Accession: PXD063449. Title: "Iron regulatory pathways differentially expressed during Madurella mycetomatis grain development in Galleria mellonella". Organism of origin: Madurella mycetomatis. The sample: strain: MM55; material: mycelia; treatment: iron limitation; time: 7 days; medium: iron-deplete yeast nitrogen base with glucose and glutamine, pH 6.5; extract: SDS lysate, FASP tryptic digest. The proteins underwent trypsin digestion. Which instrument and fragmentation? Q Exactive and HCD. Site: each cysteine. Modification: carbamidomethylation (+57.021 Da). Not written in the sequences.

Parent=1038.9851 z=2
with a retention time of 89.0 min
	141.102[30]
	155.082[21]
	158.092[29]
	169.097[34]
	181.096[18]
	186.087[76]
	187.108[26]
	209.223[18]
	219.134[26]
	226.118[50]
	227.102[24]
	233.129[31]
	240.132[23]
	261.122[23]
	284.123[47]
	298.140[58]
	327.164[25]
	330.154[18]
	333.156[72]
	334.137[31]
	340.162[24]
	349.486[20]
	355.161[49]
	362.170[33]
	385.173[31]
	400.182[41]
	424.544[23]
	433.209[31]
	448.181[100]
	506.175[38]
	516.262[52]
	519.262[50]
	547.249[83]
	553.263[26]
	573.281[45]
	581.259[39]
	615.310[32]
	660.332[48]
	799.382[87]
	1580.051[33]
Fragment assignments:
* 219.134 = y2
* 516.262 = y5
* 573.281 = y6
* 799.382 = y8
* 186.087 = b2
* 333.156 = b3
* 448.181 = b4
* 547.249 = b5
* 660.332 = b6
* 158.092 = a2
* 226.118 = internal GPA
* 284.123 = internal PEG
* 298.140 = internal PAE
* 334.137 = internal AFD
* 355.161 = internal EGPA
* 362.170 = internal FDV
* 385.173 = internal PAES
* 433.209 = internal AFDV
* 581.259 = internal PEGPAE
Candidates: {"NAFDVIITDSSDPEGPAESL": "90%"}
Molecular formula: C89H137N21O36
Calculated mass: 2075.9535 Da
Matched intensity: 63%
Bonds covered: 9 of 19
Protein: Spermidine synthase (MMYC01_209335, A0A175VSA2)
Residues: 158-177
Neutral mass: 2075.956 Da
Residues the ladder does not order: N1-A2, I7-D12, P13-E14, P16-E18, S19-L20